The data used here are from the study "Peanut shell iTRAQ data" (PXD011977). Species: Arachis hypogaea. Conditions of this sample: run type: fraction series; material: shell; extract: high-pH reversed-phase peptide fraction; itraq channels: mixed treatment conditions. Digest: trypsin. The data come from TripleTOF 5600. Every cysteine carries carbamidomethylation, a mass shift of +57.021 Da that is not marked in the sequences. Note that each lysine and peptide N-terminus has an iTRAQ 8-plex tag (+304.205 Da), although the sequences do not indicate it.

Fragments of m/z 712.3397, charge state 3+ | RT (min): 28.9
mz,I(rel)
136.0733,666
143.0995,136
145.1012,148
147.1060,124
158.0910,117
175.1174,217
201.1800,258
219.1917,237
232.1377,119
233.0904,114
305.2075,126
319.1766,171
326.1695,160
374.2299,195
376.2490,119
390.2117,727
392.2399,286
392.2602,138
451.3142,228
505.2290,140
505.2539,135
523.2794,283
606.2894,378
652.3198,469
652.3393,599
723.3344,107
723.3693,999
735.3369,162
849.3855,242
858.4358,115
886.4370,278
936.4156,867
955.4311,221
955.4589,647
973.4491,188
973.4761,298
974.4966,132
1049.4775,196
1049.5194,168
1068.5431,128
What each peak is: 723.3693 [b4] | 936.4156 [y9] | 390.2117 [y4] | 136.0733 [imm(Y)] | 955.4589 [b6-H2O] | 652.3198 [b3] | 606.2894 [y6] | 392.2399 [b1] | 523.2794 [b2] | 886.4370 [b5] | 849.3855 [y8] | 175.1174 [y1] | 1049.4775 [y10] | 973.4491 [b6] | 319.1766 [y3] | 735.3369 [y7] | 505.2290 [y5] | 1068.5431 [b7-H2O] | 232.1377 [y2] | 158.0910 [y1-NH3] | 858.4358 [a5]
Assignment: SMEAYSLLSNETDASGR
Confidence: high
Modifications: only the fixed ones; Elemental formula: C81[13C]7H143N24[15N]O34S; Calculated mass: 2134.0155 Da; Precursor mass error: -8.5 ppm; Intensity explained: 67%; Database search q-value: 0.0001; Protein match: Agmatine deiminase (Ahy_A01g000271, A0A445EJP7); Residues: 387-403; Organism: Arachis hypogaea; Observed mass: 2133.997 Da; Order taken from the database: none